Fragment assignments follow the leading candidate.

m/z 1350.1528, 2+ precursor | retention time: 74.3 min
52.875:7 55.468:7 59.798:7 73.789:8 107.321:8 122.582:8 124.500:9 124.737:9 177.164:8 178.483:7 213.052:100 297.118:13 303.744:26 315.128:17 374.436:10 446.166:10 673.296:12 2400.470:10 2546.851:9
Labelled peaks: 315.128 b(3) +EAN, 446.166 b(4) +M, 673.296 b(6) +LN, 297.118 b(3)-H2O
Peptide call: EANMLNIPVVAMIDTNADPDDVDVK 60%

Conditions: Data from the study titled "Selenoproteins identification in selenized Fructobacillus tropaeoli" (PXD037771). Material from Fructobacillus tropaeoli was analysed. Conditions of this sample: strain: CRL 2034; material: cell-free extract; medium: MRSf; time: 24 h growth; extract: size-exclusion chromatography selenium peak fraction, trypsin digest. The sample was digested using trypsin. Acquired on Q Exactive HF with HCD.